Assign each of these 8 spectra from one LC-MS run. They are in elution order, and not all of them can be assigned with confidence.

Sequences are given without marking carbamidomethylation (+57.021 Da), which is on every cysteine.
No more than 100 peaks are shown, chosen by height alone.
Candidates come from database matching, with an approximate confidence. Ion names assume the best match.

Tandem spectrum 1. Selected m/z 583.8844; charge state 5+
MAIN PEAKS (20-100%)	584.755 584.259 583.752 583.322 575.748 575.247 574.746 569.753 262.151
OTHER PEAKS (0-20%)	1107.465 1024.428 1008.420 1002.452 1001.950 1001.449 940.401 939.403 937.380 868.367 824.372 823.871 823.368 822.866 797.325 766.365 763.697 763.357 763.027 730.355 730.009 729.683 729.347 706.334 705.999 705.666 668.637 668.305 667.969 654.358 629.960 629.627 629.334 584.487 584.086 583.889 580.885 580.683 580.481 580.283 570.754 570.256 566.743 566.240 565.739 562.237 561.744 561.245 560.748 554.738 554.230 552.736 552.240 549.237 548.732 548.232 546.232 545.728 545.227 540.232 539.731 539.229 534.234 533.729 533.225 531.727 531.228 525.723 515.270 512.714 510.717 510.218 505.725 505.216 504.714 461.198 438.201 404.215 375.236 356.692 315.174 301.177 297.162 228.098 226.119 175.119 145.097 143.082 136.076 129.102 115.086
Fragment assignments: y1-H2O at 129.102 | imm(Y) at 136.076 | b5++ at 315.174 | b6-H2O++ at 356.692 | y4 at 404.215 | b9++ at 515.270 | precursor-H2O^5 at 580.283 | precursor-NH3^5 at 580.481 | precursor-NH3^5 iso1 at 580.683 | precursor-NH3^5 iso2 at 580.885 | b5 at 629.334 | y16+++ at 629.627 | y16+++ iso1 at 629.960 | y6 at 654.358 | y17+++ at 667.969 | y17+++ iso1 at 668.305 | y17+++ iso2 at 668.637 | y18+++ at 705.666 | y18+++ iso1 at 705.999 | y18+++ iso2 at 706.334 | y19+++ at 729.347 | y19+++ iso1 at 729.683 | y20+++ at 763.027 | y20+++ iso1 at 763.357 | y20+++ iso2 at 763.697 | y14++ at 822.866 | y14++ iso1 at 823.368 | y14++ iso2 at 823.871 | y14++ iso3 at 824.372 | y17++ at 1001.449 | y17++ iso1 at 1001.950 | y17++ iso2 at 1002.452
Putative peptide: RKNTETALDNKPCGPQCYQHLEGAK
ID confidence: very strong, 99%
Alternative assignments: n/a
Molecular formula: C121H195N39O41S2 | Monoisotopic mass: 2914.3814 Da | Observed mass: 2914.386 Da | Order not shown by the fragments: R1-E5, N10-K11, P12-Q19, H20-L21, E22-K25

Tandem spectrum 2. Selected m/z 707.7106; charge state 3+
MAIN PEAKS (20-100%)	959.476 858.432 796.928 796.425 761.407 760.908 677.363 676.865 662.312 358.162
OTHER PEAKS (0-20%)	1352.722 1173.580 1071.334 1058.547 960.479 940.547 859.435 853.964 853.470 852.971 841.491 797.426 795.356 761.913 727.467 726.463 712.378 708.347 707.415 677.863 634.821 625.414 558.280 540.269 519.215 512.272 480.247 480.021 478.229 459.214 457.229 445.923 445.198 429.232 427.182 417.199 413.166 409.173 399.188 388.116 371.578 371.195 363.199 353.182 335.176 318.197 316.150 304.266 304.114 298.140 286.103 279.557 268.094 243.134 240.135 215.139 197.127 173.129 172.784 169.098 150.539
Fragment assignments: int(APA) at 240.135 | b3-H2O at 286.103 | int(PAE) at 298.140 | b3 at 304.114 | int(VDT) at 316.150 | b4-H2O at 399.188 | int(PAED) at 413.166 | b4 at 417.199 | b5-H2O at 512.272 | y5 at 625.414 | y12++ at 676.865 | y12++ iso1 at 677.363 | y12++ iso2 at 677.863 | y13++ at 712.378 | y6 at 726.463 | y6 iso1 at 727.467 | y14++ at 760.908 | y14++ iso1 at 761.407 | y14++ iso2 at 761.913 | y15++ at 796.425 | y15++ iso1 at 796.928 | y15++ iso2 at 797.426 | y7 at 841.491 | y16++ at 852.971 | y16++ iso1 at 853.470 | y16++ iso2 at 853.964 | y8 at 940.547 | y12 at 1352.722
Putative peptide: ESSIIAPAPAEDVDTPPRKK
ID confidence: very strong, 99%
Alternative assignments: n/a
Molecular formula: C92H153N25O32 | Monoisotopic mass: 2120.1113 Da | Observed mass: 2120.110 Da | Order not shown by the fragments: E1-S3, P9-D12, P16-K20

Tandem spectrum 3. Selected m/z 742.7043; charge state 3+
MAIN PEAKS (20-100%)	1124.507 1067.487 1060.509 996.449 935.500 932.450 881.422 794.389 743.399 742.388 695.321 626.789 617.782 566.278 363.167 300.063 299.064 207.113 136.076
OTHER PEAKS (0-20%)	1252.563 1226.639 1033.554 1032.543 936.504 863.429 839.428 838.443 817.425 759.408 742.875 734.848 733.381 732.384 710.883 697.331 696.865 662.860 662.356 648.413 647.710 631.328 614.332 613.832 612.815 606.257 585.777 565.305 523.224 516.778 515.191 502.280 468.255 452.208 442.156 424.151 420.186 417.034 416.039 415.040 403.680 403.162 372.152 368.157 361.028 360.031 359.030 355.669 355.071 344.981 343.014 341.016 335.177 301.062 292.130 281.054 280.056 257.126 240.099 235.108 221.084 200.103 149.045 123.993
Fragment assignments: b2 at 240.099 | b3 at 368.157 | y11++ at 468.255 | b4 at 515.191 | y12++ at 516.778 | y13++ at 565.305 | y14++ at 613.832 | y14++ iso1 at 614.332 | y15++ at 662.356 | y15++ iso1 at 662.860 | y16++ at 710.883 | y17++ at 759.408 | y10 at 838.443 | y11 at 935.500 | y11 iso1 at 936.504 | y12 at 1032.543 | y12 iso1 at 1033.554 | y14 at 1226.639
Putative peptide: [-17.0265]-QQQM[+15.9949]PPPPPPPPPPPPAGGTGGK
ID confidence: strong, 90%
Alternative assignments: n/a
Molecular formula: C101H152N26O29S | Monoisotopic mass: 2225.0939 Da | Observed mass: 2225.091 Da | Order not shown by the fragments: Q1-Q2, P14-K23

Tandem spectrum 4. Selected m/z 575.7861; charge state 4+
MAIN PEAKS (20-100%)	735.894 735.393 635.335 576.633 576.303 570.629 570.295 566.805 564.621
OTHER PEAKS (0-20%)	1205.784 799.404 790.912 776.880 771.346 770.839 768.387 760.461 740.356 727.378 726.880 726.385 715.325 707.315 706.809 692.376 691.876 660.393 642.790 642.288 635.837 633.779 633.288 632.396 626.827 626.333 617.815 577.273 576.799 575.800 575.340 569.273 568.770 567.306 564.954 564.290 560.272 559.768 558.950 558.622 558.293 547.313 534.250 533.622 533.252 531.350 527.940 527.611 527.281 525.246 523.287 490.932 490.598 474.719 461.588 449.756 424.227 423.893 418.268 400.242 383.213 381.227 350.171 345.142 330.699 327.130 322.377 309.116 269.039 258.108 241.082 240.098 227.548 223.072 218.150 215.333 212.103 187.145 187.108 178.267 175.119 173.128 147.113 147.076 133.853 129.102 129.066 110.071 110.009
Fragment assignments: imm(H) at 110.071 | y1-H2O at 129.102 | y1 at 147.113 | y2 at 218.150 | y4 at 418.268 | y5 at 531.350 | b9++ at 533.252 | b10-H2O++ at 559.768 | b10-H2O++ iso1 at 560.272 | b10++ at 568.770 | b10++ iso1 at 569.273 | y6 at 632.396 | b11-H2O++ at 633.288 | b11-NH3++ at 633.779 | b11++ at 642.288 | b11++ iso1 at 642.790 | b12++ at 706.809 | b12++ iso1 at 707.315 | y7 at 760.461 | b13++ at 770.839 | b13++ iso1 at 771.346
Putative peptide: EDDRVAIHEAM[+15.9949]EQQTISIAK
ID confidence: strong, 90%
Alternative assignments: n/a
Molecular formula: C95H158N28O36S | Monoisotopic mass: 2299.1114 Da | Observed mass: 2299.115 Da | Order not shown by the fragments: E1-E9, S17-I18

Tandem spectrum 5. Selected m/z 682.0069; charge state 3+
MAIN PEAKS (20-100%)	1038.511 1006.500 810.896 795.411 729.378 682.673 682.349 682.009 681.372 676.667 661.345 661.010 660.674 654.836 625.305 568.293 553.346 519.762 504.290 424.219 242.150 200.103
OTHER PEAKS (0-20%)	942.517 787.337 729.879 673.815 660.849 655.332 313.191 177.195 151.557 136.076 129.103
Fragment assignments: imm(Y) at 136.076 | int(AQ) at 200.103 | int(LAQ) at 313.191 | b4 at 424.219 | b9++ at 519.762 | y4 at 568.293 | b11++ at 625.305 | precursor-CH4SO+++ at 660.674 | y11++ at 660.849 | precursor-CH4SO+++ iso1 at 661.010 | precursor-CH4SO+++ iso2 at 661.345 | b12-NH3++ at 673.815 | precursor+++ at 682.009 | precursor+++ iso1 at 682.349 | y12++ at 729.378 | y12++ iso1 at 729.879 | y6 at 795.411 | y13++ at 810.896 | y8-CH4SO at 942.517 | y8 at 1006.500 | b9 at 1038.511
Putative peptide: [-17.0265]-QLAQYHAKDPNNLFM[+15.9949]VR
ID confidence: strong, 90%
Alternative assignments: n/a
Molecular formula: C91H138N26O26S | Monoisotopic mass: 2042.9996 Da | Observed mass: 2042.999 Da | Order not shown by the fragments: Q1-Q4, A7-D9, P10-N11, N12-L13, F14-R17

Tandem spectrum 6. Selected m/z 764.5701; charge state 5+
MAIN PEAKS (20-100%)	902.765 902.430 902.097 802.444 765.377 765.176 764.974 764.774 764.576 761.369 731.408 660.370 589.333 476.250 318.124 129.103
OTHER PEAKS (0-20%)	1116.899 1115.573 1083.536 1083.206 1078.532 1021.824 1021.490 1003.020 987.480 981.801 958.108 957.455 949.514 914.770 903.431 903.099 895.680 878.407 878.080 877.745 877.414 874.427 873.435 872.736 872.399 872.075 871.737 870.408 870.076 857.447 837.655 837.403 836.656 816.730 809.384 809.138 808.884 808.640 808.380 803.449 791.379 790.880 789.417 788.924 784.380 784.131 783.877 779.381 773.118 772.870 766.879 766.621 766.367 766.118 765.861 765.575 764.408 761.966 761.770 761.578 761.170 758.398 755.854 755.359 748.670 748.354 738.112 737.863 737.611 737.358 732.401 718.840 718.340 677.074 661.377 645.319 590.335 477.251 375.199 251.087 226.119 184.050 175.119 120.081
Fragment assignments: imm(F) at 120.081 | y1 at 175.119 | b2-NH3 at 226.119 | y3 at 375.199 | y4 at 476.250 | y4 iso1 at 477.251 | y5 at 589.333 | y5 iso1 at 590.335 | b6 at 645.319 | y6 at 660.370 | y6 iso1 at 661.377 | y7 at 731.408 | b14-NH3++ at 755.359 | b14-NH3++ iso1 at 755.854 | b7 at 758.398 | precursor-NH3^5 at 761.170 | precursor-NH3^5 iso1 at 761.369 | precursor^5 at 764.576 | precursor^5 iso1 at 764.774 | precursor^5 iso2 at 764.974 | precursor^5 iso3 at 765.176 | y15++ at 788.924 | y8 at 802.444 | y8 iso1 at 803.449 | y16++ at 857.447 | b23+++ at 871.737 | b23+++ iso1 at 872.075 | b8 at 873.435 | y24+++ at 902.097 | y24+++ iso1 at 902.430 | y24+++ iso2 at 902.765 | y24+++ iso3 at 903.099 | y9 at 949.514 | b25+++ at 957.455 | b9 at 987.480 | y18++ at 1003.020 | b10 at 1115.573
Putative peptide: KNTETALDNKPCGPQCYQHLEGAKEFAAALTAER
ID confidence: very strong, 99%
Alternative assignments: n/a
Molecular formula: C162H256N48O55S2 | Monoisotopic mass: 3817.8152 Da | Observed mass: 3817.814 Da | Order not shown by the fragments: K1-A6, P11-C16, Y17-Q18, L20-A23, K24-E25, A32-E33

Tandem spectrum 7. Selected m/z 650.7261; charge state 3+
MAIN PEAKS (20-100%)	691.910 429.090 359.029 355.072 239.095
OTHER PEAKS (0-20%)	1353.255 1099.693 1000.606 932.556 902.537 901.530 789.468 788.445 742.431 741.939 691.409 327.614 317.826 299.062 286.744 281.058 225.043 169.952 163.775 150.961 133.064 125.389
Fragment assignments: y13++ at 691.409 | y13++ iso1 at 691.910 | y14++ at 741.939 | y7 at 788.445 | y15-H2O++ at 789.468 | y8 at 901.530 | y8 iso1 at 902.537 | b9-H2O at 932.556 | y9 at 1000.606 | y10 at 1099.693
Putative peptide: QLLLTPNAVVIVEDAKVK
ID confidence: strong, 90%
Alternative assignments: n/a
Molecular formula: C89H156N22O26 | Monoisotopic mass: 1949.1561 Da | Observed mass: 1949.156 Da | Order not shown by the fragments: Q1-L4, P6-A8, V12-K18

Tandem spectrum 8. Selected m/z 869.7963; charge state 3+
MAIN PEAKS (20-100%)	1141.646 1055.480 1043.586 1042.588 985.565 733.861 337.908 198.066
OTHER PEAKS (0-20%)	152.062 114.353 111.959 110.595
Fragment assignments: b13++ at 733.861 | y9 at 985.565 | y10 at 1042.588 | y10 iso1 at 1043.586 | b9 at 1055.480 | y11 at 1141.646
Putative peptide: GTTEEM[+15.9949]KYVLGQLVGLNSPNSILK
ID confidence: weak, 60%
Alternative assignments: anything else - weak, 40%
Observed mass: 2606.367 Da

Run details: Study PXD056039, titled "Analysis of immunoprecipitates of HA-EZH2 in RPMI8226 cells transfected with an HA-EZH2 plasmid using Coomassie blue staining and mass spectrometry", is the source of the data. The sample material stems from Homo sapiens. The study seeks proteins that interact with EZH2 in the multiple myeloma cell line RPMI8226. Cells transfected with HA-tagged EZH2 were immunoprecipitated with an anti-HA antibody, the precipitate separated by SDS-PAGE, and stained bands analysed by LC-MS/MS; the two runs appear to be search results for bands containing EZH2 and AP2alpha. Experimental condition: strain: RPMI8226; material: myeloma cell line immunoprecipitate; genotype: transfected with HA-EZH2 plasmid; treatment: anti-HA immunoprecipitation (bait HA-EZH2); extract: anti-HA immunoprecipitate, SDS-PAGE gel band, trypsin digest. Proteins were digested with trypsin. Fragmentation: HCD; instrument: LTQ Orbitrap.